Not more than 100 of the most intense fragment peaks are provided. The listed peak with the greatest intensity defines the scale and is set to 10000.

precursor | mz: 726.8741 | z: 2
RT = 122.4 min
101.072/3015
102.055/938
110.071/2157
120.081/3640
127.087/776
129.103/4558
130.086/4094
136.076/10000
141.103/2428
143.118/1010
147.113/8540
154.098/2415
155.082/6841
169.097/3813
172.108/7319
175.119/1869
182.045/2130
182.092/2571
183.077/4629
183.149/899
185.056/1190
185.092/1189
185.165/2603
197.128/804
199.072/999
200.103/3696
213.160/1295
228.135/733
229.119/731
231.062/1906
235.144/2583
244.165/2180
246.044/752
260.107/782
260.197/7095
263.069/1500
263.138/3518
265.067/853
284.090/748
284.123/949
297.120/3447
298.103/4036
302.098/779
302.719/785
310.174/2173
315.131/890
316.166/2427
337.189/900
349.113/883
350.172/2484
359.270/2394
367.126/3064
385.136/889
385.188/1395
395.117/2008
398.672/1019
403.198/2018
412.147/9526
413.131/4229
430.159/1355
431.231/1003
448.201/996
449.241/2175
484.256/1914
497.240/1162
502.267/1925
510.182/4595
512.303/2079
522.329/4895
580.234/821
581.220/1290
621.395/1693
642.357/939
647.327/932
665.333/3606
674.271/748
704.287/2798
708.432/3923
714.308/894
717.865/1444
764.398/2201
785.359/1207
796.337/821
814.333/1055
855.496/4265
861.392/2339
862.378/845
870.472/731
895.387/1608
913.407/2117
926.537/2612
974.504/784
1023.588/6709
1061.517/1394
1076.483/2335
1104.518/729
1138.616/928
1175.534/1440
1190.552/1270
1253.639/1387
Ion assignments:
| m/z | ion |
|---|---|
| 136.076 | imm. Y |
| 412.147 | b4-H2O |
| 147.113 | y1 |
| 172.108 | a2 |
| 260.197 | y2 |
| 1023.588 | y9 |
| 522.329 | y4 |
| 183.077 | b2-NH3 |
| 510.182 | b5-NH3 |
| 129.103 | y1-H2O |
| 855.496 | y7 |
| 413.131 | b4-NH3 |
| 130.086 | y1-NH3 |
| 298.103 | b3-NH3 |
| 708.432 | y6 |
| 169.097 | internal PA |
| 200.103 | b2 |
| 120.081 | imm. F |
| 665.333 | internal PAFSVY |
| 263.138 | internal VY |
| 297.120 | b3-H2O |
| 101.072 | a1 |
| 926.537 | y8 |
| 185.165 | internal VI-CO |
| 235.144 | internal VY-CO |
| 182.092 | b2-H2O |
| 350.172 | internal SVY |
| 141.103 | internal PA-CO |
| 316.166 | internal PAF |
| 359.270 | y3 |
| 449.241 | internal SVYV |
| 913.407 | b9-H2O |
| 512.303 | y9^2 |
| 403.198 | internal PAFS |
| 502.267 | internal PAFSV |
| 231.062 | internal DD |
| 621.395 | y5 |
| 717.865 | parent-H2O^2 |
| 1175.534 | b11-H2O |
| 1253.639 | y11 |
| 430.159 | b4 |
| 213.160 | internal VI |
| 581.220 | b6-NH3 |
| 497.240 | internal FSVY |
| 814.333 | b8-H2O |
| 284.123 | internal DPA |
| 1138.616 | y10 |
| 315.131 | b3 |
| 580.234 | b6-H2O |
| 302.098 | internal ADD |
Proposed peptide: QADDPAFSVYVIK
How sure: 99%
PTMs: none
Intensity explained: 69%
Bond coverage: 11 of 12
Protein match: CUB_2 domain-containing protein (CELE_Y46D2A.2, Q9N4X1)
Residues: 112-124
Protein's organism: Caenorhabditis elegans
Residues the ladder does not order: Q1-A2

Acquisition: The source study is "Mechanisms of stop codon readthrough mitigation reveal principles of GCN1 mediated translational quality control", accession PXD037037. The study covers Caenorhabditis elegans and Homo sapiens. The protease used was trypsin. Spectra were acquired by HCD fragmentation; the instrument was Q Exactive HF.